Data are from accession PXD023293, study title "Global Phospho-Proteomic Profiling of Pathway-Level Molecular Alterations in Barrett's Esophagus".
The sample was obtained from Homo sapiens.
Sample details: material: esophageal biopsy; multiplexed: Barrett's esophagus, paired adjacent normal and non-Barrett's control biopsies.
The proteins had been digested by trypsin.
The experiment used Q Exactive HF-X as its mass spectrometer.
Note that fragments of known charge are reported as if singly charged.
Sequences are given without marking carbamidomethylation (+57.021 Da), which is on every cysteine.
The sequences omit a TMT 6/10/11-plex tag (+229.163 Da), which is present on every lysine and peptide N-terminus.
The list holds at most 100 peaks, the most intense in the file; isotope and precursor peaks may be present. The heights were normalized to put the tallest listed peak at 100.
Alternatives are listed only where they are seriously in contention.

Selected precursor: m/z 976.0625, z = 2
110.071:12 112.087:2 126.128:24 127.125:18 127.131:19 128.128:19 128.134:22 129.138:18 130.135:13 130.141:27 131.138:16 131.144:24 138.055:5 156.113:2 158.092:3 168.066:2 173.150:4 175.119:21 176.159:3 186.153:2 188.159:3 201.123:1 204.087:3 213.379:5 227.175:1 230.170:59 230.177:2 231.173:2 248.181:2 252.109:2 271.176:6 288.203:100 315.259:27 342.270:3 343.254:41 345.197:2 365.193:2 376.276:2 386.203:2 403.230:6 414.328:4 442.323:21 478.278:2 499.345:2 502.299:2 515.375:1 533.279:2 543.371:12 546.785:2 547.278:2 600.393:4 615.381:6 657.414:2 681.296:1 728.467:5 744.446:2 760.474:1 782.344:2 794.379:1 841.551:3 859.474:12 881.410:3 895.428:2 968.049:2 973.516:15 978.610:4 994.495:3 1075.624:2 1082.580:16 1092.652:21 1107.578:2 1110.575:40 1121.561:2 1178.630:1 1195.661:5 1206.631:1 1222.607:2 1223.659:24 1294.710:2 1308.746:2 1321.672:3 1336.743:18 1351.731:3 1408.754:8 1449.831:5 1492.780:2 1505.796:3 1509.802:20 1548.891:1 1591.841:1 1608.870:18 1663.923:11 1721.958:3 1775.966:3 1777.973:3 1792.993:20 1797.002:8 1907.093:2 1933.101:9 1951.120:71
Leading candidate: IVTGGSDNHLILVDLR
Estimated confidence: almost certain, 99%
Mods: only the fixed ones
Elemental formula: C83[13C]4H148N23[15N]O26
Precursor error: +0.2 ppm
Cleavages seen: 15 of 15
Protein: Serine hydroxymethyltransferase, cytosolic (SHMT1, P34896)
Protein positions: 349-364
Protein's organism: Homo sapiens
Precursor neutral mass: 1950.110 Da
Residues the ladder does not order: none
Peak annotations: 110.07: H immonium, 112.09: R-NH3 immonium, 126.13: tag reporter, 127.13: tag reporter, 127.13: tag reporter, 128.13: tag reporter, 128.13: tag reporter, 129.14: tag reporter, 130.14: tag reporter, 130.14: tag reporter, 131.14: tag reporter, 131.14: tag reporter, 158.09: y1-NH3+, 175.12: y1+, 201.12: int VT, 227.18: int LI, 230.17: cleaved tag, 231.17: cleaved tag isotope, 252.11: int NH, 271.18: y2-NH3+, 288.20: y2+, 315.26: a1+, 343.25: b1+, 365.19: int NHL, 386.20: y3-NH3+, 403.23: y3+, 414.33: a2+, 442.32: b2+, 478.28: int NHLI, 502.30: y4+, 515.38: a3+, 543.37: b3+, 546.79: b9-H2O++, 547.28: b9-NH3++, 600.39: b4+, 615.38: y5+, 657.41: b5+, 728.47: y6+, 744.45: b6+, 841.55: y7+, 859.47: b7+, 973.52: b8+, 978.61: y8+, 1075.62: y9-NH3+, 1082.58: a9+, 1092.65: y9+, 1110.58: b9+, 1195.66: a10+, 1206.63: b10-NH3+, 1223.66: b10+, 1294.71: y11+, 1308.75: a11+, 1336.74: b11+, 1351.73: y12+, 1408.75: y13+, 1449.83: b12+, 1492.78: y14-NH3+, 1509.80: y14+, 1548.89: b13+, 1591.84: y15-NH3+, 1608.87: y15+, 1663.92: b14+, 1951.12: precursor+